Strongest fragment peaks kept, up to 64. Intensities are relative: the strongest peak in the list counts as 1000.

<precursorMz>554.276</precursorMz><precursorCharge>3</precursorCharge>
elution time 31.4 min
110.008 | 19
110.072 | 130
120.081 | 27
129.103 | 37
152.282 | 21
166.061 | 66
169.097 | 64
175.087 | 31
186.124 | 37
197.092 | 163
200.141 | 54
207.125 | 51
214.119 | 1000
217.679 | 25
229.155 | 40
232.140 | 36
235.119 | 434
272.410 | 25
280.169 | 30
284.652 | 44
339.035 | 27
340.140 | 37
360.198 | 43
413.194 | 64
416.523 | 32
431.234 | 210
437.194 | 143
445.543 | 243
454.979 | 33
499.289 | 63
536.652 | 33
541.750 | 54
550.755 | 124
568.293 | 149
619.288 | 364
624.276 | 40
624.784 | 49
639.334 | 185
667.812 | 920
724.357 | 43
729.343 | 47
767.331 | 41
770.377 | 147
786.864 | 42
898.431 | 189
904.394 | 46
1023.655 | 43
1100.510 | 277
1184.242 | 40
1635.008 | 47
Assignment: VNIPHW(+15.99)QMAHAQGR
Confidence: 0.55
Competing matches: VNIPHWQM(+15.99)AHAQGR - 0.40
Protein match: Apoptosis-inducing factor 3 (AIFM3, Q96NN9)
Species: Homo sapiens
Measured neutral mass: 1659.806 Da
Fragment assignments (best match): 214.119 (b(2)), 667.812 (y(11)++), 235.119 (internal PH), 619.288 (y(10)++), 1100.510 (y(9)), 445.543 (y(11)+++), 431.234 (y(4)), 898.431 (y(8)), 639.334 (y(6)), 197.092 (b(2)-NH3), 568.293 (y(5)), 770.377 (y(7)), 437.194 (internal PHW(+15.99)), 110.072 (imm H), 550.755 (y(9)++), 207.125 (internal PH-CO), 284.652 (y(5)++), 360.198 (y(3)), 724.357 (y(12)++), 767.331 (internal PHW(+15.99)QMA), 340.140 (internal HW(+15.99)), 186.124 (a(2)), 232.140 (y(2))

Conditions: Taxon: Homo sapiens. Digest: trypsin. Fragmented using HCD.